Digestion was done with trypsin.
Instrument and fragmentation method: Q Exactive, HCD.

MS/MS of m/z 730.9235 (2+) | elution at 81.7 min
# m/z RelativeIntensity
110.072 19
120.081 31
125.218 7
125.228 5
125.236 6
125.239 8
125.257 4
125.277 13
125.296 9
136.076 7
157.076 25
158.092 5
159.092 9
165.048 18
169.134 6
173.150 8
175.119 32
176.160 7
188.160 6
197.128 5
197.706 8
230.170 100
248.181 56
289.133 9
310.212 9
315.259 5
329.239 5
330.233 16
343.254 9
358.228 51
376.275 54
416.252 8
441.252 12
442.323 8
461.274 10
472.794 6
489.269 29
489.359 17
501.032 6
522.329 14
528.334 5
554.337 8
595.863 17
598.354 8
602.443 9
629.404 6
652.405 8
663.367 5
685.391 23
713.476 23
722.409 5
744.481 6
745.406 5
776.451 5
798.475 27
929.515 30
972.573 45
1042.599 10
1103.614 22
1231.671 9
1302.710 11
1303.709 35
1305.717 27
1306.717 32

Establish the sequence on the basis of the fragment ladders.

In neutral form, the 2+ precursor at m/z 730.9235 has a mass of 1459.832 Da.

y ladder (C-terminus first), start = water + proton (19.018):
y1 175.119: +156.101 = R
y? 663.367: +488.248 = an open gap
y? 776.451: +113.084 = L/I
y? 972.573: +196.122 = tentatively P + V, order unknown
y? 1103.614: +131.041 = M
The whole peptide (MH+) lies 357.23 above the last y ion, matching Q with the terminal +229.16

The b series goes from the N-terminus, and its starting value is a proton (1.007):
b1 358.228: +357.221 = Q with the terminal +229.16
b2 489.269: +131.041 = M
b4 685.391: +196.122 = tentatively P + V, order unknown
b5 798.475: +113.084 = L/I
b6 929.515: +131.040 = M
b7 1042.599: +113.084 = L/I
Final b -> MH+ less water: 400.23 = an open gap

From b 1042.599, y 175.119 and the neutral mass: 244.13 = tentatively F + P, or L/I + M, order unknown

What the steps support is [+229.1629]-QM<196.122>LML<244.13>R; they leave the rest open. Mass does not tell L from I, so L stands for either.

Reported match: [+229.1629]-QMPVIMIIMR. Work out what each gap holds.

The gap of 196.122 is PV, calculated 196.121.
The gap of 244.13 is IM, calculated 244.125.
Whole peptide: calculated 1459.828 Da, measured 1459.832.

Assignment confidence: 99%
Peaks accounted for: 230.170 [tag ion] | 358.228 [b1] | 972.573 [y8] | 175.119 [y1] | 929.515 [b6] | 489.269 [b2] | 798.475 [b5] | 685.391 [b4] | 1103.614 [y9] | 330.233 [a1] | 441.252 [internal MPVI] | 1042.599 [b7] | 461.274 [a2] | 289.133 [y2-NH3] | 310.212 [internal PVI] | 554.337 [internal PVIMI] | 663.367 [y5] | 158.092 [y1-NH3] | 722.409 [p-NH3++] | 776.451 [y6]